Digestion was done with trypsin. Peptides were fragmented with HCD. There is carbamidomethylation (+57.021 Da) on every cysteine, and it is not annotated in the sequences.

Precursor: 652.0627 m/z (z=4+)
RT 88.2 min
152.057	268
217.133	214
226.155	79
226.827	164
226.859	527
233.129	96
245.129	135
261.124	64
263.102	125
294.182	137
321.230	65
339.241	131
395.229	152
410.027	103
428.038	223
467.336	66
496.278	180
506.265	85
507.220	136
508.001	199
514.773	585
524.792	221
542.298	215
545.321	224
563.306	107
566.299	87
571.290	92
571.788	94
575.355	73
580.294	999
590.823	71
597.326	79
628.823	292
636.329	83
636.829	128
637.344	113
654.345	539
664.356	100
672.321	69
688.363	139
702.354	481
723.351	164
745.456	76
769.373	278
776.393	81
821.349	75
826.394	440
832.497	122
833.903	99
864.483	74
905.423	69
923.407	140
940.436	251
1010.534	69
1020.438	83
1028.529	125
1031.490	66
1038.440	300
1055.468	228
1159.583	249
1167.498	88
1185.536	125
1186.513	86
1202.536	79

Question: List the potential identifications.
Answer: KPLKPYEGDMPFFDNGDGTTTFK 0.99

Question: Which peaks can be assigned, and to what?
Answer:
y2: 294.182
y3: 395.229
y4: 496.278
y5: 597.326
y6: 654.345
y7: 769.373
y8: 826.394
y9: 940.436
y10: 1055.468
y11: 1202.536
b2: 226.155
b3: 339.241
b4: 467.336
b9++: 514.773
b10: 1159.583
b10++: 580.294
b11++: 628.823
b12++: 702.354
y6-H2O: 636.329
y9-NH3: 923.407
y10-NH3: 1038.440
b3-H2O: 321.230
b9-H2O: 1010.534
b9-NH3++: 506.265
b10-H2O++: 571.290
b10-NH3++: 571.788
int. PF-CO: 217.133
int. PY-CO: 233.129
int. PF: 245.129
int. PY: 261.124
int. FD: 263.102
int. PFFD: 507.220

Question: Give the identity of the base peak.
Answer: The signal at m/z 580.294 is annotated b10++: the first 10 residues (KPLKPYEGDM), charge 2+.